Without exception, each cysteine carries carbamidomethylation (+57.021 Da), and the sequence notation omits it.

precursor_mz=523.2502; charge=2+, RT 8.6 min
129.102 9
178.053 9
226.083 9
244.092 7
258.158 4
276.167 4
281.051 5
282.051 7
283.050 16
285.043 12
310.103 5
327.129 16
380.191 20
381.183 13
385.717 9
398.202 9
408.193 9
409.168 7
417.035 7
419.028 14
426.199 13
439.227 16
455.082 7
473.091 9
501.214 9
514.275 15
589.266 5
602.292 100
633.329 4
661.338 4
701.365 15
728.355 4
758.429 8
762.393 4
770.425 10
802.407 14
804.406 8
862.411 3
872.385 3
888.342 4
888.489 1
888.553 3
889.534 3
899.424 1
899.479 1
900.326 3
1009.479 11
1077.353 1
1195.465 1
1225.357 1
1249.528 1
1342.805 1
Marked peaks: y2 276.17, y3 439.23, y4 602.29, y5 701.37, y6 802.41, b2 244.09, y2-18 258.16, y7-17 899.42, b2-18 226.08, b3-18 327.13, b4-18 426.20, b5-18 589.27
Rank 1: ENTVYYTR
Confidence in the match: 99%
Close rivals: -
Theoretical neutral mass: 1044.4876 Da; Precursor error: -1.7 ppm; Matched intensity: 43%; Cleavages seen: 5 of 7; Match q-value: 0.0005; Observed mass: 1044.486 Da; Order not shown by the fragments: E1-N2, T7-R8

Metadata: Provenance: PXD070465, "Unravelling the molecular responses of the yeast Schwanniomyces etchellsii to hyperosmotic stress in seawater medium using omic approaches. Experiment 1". Digestion protease: trypsin. The instrument was TripleTOF 6600+.